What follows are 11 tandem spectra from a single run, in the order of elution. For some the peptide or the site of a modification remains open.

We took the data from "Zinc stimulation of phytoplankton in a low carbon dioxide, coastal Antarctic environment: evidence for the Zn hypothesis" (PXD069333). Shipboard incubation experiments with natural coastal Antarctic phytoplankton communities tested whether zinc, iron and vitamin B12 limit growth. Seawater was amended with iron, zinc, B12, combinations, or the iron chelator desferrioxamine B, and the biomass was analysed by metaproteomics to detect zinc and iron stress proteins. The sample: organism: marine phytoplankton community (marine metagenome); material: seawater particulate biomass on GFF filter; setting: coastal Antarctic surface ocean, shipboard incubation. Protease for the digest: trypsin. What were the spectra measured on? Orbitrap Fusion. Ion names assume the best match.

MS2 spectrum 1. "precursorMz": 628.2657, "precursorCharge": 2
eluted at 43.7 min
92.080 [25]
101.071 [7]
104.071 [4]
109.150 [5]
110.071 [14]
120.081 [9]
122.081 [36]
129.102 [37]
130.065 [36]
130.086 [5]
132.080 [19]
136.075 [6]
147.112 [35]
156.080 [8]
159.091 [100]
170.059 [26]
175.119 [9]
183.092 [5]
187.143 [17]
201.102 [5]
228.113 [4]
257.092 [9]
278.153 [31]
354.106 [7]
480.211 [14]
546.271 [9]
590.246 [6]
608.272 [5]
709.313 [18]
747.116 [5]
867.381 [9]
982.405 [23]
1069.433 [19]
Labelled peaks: y1 +K = 147.112 | y2 +M = 278.153 | y4 +SD = 480.211 | y5 +Q = 608.272 | y6 +T = 709.313 | y8 +SA = 867.381 | y9 +D = 982.405 | y10 +S = 1069.433 | y1-H2O = 129.102 | y1-NH3 = 130.086 | y5-H2O = 590.246 | imm Q = 101.071 | imm W = 159.091
Proposed sequence: WSDSATQSDMK
Certainty: almost certain
Monoisotopic mass: 1254.5187 Da | Observed mass: 1254.517 Da

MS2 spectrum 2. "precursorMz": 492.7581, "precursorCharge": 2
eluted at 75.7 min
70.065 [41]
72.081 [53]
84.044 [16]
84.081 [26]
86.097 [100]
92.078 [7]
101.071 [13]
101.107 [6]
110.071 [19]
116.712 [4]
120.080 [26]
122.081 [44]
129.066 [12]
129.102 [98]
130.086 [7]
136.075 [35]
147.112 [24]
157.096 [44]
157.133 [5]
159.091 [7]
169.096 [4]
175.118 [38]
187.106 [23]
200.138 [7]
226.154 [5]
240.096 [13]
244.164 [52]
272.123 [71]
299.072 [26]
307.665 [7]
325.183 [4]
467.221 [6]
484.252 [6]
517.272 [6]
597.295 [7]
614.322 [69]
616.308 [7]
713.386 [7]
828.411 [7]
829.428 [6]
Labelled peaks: y1 +R = 175.118 | y4 +NLD = 517.272 | y5 +P = 614.322 | y5^2 = 307.665 | y6 +V = 713.386 | y7 +D = 828.411 | b2 +GV = 157.096 | b3 +D = 272.123 | y5-NH3 = 597.295 | a2 = 129.102 | PNL internal = 325.183 | imm P = 70.065 | imm V = 72.081 | imm L/I = 86.097
Proposed sequence: GVDVPNLDR
Certainty: almost certain
Monoisotopic mass: 983.5036 Da | Observed mass: 983.502 Da

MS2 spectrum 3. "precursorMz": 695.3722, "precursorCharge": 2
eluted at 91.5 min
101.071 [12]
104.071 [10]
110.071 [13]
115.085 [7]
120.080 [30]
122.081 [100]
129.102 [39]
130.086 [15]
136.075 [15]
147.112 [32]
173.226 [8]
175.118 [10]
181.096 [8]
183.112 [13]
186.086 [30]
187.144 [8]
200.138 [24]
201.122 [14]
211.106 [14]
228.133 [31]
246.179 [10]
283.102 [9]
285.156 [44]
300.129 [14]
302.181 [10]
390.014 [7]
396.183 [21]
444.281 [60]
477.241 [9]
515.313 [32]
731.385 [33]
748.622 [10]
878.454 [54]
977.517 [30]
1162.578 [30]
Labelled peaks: y1 +K = 147.112 | y2 +V = 246.179 | y4 +PT = 444.281 | y5 +A = 515.313 | y7 +TD = 731.385 | y8 +F = 878.454 | y9 +V = 977.517 | y11 +GQ = 1162.578 | b2 +LN = 228.133 | b3 +G = 285.156 | y1-H2O = 129.102 | y1-NH3 = 130.086 | b2-NH3 = 211.106 | b4-NH3 = 396.183 | a2 = 200.138 | TV-H2O internal = 183.112 | GQ internal = 186.086 | TV internal = 201.122 | NGQ internal = 300.129 | imm Q = 101.071 | imm F = 120.080
Proposed sequence: LNGQVFTDAPTVK
Certainty: almost certain
Monoisotopic mass: 1388.7300 Da | Observed mass: 1388.730 Da

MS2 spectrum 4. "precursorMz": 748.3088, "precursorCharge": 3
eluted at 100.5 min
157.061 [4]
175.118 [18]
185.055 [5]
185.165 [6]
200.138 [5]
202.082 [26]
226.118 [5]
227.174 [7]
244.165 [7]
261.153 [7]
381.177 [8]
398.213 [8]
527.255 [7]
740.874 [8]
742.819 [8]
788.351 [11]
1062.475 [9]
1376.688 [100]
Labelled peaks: y2 +NK = 261.153 | y3 +H = 398.213 | y4 +E = 527.255 | b2 +SN = 202.082 | b2-NH3 = 185.055
Proposed sequence: SNYNDAQDC[Carbamidomethyl]IEFC[Carbamidomethyl]VEHNK
Certainty: highly likely
Monoisotopic mass: 2241.9055 Da | Observed mass: 2241.905 Da

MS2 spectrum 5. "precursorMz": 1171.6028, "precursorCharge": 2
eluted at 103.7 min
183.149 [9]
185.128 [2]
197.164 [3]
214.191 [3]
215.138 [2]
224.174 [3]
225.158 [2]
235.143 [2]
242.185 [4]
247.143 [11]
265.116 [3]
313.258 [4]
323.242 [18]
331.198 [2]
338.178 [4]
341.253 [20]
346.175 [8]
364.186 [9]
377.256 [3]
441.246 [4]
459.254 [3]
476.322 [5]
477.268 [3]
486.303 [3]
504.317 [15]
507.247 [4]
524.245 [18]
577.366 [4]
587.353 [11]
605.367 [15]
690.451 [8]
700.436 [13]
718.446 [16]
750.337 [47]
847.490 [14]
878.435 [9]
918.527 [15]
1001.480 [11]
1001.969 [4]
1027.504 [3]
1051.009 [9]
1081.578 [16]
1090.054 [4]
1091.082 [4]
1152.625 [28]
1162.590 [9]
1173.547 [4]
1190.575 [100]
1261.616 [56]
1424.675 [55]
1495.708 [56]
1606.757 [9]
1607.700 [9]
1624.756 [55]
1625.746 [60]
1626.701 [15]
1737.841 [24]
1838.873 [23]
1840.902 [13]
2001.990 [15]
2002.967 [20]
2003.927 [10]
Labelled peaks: y2 +RY = 338.178 | y4 +GE = 524.245 | y6 +PE = 750.337 | y7 +K = 878.435 | y10 +PSQ = 1190.575 | y11 +A = 1261.616 | y12 +Y = 1424.675 | y13 +A = 1495.708 | y14 +E = 1624.756 | y15 +I = 1737.841 | y16 +T = 1838.873 | y17^2 +Y = 1001.480 | y18^2 +V = 1051.009 | b2 +KL = 242.185 | b3 +V = 341.253 | b4 +Y = 504.317 | b5 +T = 605.367 | b6 +I = 718.446 | b7 +E = 847.490 | b8 +A = 918.527 | b9 +Y = 1081.578 | b10 +A = 1152.625 | y10-NH3 = 1173.547 | y14-H2O = 1606.757 | b2-H2O = 224.174 | b2-NH3 = 225.158 | b3-H2O = 323.242 | b4-H2O = 486.303 | b5-H2O = 587.353 | b6-H2O = 700.436 | a2 = 214.191 | a3 = 313.258 | a4 = 476.322 | a5 = 577.366 | a6 = 690.451 | prec-H2O^2 = 1162.590 | TI internal = 215.138 | YT internal = 265.116 | VYT-H2O internal = 346.175 | VYT internal = 364.186 | PSQK internal = 441.246 | LVYT internal = 477.268 | y14 iso1 = 1625.746
Proposed sequence: KLVYTIEAYAPSQKPEGERY
Certainty: almost certain
Monoisotopic mass: 2341.1954 Da | Observed mass: 2341.191 Da

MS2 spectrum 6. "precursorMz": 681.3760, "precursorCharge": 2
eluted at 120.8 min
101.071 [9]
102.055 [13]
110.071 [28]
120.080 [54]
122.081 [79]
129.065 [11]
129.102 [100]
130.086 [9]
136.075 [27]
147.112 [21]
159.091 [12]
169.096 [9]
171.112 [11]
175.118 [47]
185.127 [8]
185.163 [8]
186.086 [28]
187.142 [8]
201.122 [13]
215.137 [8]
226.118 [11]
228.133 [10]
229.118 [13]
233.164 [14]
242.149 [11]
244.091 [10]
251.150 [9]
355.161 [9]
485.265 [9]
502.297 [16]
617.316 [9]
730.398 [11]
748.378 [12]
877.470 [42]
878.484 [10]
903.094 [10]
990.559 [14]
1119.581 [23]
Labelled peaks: y1 +R = 175.118 | y4 +VVE = 502.297 | y5 +D = 617.316 | y6 +L = 730.398 | y7 +F = 877.470 | y8 +I = 990.559 | y9 +E = 1119.581 | b4 = 485.265 | b2-NH3 = 226.118 | b3-NH3 = 355.161 | imm E = 102.055 | imm F = 120.080
Proposed sequence: KNEIFLDVVER
Certainty: almost certain
Monoisotopic mass: 1360.7351 Da | Observed mass: 1360.737 Da

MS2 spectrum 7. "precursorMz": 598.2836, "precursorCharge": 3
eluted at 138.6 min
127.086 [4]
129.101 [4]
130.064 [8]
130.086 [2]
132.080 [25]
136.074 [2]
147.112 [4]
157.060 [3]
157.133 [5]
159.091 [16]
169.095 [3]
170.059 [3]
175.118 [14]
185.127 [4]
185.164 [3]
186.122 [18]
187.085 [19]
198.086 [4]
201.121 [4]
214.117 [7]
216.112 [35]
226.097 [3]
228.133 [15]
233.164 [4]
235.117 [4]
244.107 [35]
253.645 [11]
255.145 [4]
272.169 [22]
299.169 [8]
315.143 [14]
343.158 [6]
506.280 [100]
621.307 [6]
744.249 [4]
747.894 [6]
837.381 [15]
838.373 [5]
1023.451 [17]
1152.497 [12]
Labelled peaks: none made
Proposed sequence: none found
Observed mass: 1791.829 Da

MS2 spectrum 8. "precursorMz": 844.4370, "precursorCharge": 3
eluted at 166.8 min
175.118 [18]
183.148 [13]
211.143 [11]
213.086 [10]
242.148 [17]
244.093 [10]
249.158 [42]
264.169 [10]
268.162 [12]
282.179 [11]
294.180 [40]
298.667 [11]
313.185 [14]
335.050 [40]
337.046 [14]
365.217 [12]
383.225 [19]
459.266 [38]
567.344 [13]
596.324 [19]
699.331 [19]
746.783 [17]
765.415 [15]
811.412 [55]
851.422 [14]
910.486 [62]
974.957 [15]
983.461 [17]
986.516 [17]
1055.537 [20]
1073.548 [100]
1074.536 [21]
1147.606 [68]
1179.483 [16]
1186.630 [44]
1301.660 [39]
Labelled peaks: y1 +R = 175.118 | y5 = 459.266 | y6 +H = 596.324 | y6^2 = 298.667 | y8 +NT = 811.412 | y9 +V = 910.486 | y10 +Y = 1073.548 | y11 +I = 1186.630 | y12 +D = 1301.660 | b3 +APL = 282.179 | b4 +T = 383.225 | b6 +AL = 567.344 | y10-H2O = 1055.537 | b3-H2O = 264.169 | b4-H2O = 365.217 | PL-CO internal = 183.148 | PL internal = 211.143 | ALG internal = 242.148 | EN internal = 244.093
Proposed sequence: APLTALGLENSYDIYVNTHGGGLR
Certainty: highly likely
Monoisotopic mass: 2530.2816 Da | Observed mass: 2530.289 Da

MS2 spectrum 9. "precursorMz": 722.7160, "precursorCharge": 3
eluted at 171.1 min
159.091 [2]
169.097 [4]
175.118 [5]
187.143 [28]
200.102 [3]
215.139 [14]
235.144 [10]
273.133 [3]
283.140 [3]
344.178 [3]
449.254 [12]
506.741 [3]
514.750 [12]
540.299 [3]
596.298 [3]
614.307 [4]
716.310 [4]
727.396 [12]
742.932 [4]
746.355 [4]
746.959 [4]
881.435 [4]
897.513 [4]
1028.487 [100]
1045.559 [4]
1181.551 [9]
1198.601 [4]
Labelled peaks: y1 +R = 175.118 | y8 = 1028.487 | y8^2 = 514.750 | b7 = 727.396 | b16-NH3^2 = 881.435 | LT-CO internal = 187.143 | LT internal = 215.139
Proposed sequence: GIINDLTAVQLDMKEHNVR
Certainty: about even
Observed mass: 2165.126 Da

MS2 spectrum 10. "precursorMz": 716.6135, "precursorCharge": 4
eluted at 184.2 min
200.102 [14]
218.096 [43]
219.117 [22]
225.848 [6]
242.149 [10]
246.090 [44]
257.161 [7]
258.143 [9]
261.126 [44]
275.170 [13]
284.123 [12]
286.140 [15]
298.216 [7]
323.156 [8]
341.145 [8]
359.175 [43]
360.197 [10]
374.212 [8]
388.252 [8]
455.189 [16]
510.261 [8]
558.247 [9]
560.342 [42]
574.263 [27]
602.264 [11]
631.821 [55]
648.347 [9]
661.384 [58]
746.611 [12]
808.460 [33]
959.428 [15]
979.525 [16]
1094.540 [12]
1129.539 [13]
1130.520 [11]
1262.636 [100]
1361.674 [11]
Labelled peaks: y2 +QK = 275.170 | y3 +I = 388.252 | y5 +TA = 560.342 | y6 +T = 661.384 | y7 +F = 808.460 | y9 +GN = 979.525 | y10 +D = 1094.540 | y12 +PA = 1262.636 | y12^2 = 631.821 | b2 +NM = 246.090 | b3 +I = 359.175 | b6 +SGA = 574.263 | b10 = 959.428 | b12 +VA = 1129.539 | y2-H2O = 257.161 | y2-NH3 = 258.143 | a2 = 218.096 | AQ internal = 200.102 | IQ internal = 242.149 | LM[Oxidation] internal = 261.126 | PAD internal = 284.123 | ADV internal = 286.140 | PADG internal = 341.145 | LM[Oxidation]V internal = 360.197 | LLM[Oxidation] internal = 374.212 | PADGN internal = 455.189
Proposed sequence: NMISGAAQADVALLM[Oxidation]VPADGNFTTAIQK
Certainty: highly likely
Monoisotopic mass: 2862.4256 Da | Observed mass: 2862.425 Da

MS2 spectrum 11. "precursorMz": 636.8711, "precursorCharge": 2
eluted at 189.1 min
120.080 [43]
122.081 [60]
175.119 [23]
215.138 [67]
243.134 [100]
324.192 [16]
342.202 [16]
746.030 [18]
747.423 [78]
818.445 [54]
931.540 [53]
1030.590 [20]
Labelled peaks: y1 +R = 175.119 | y7 = 747.423 | y8 +A = 818.445 | y9 +L = 931.540 | b2 +EL = 243.134 | b3 +V = 342.202 | b3-H2O = 324.192 | a2 = 215.138
Proposed sequence: ELVLAGLLMASR
Certainty: highly likely
Monoisotopic mass: 1271.7271 Da | Observed mass: 1271.728 Da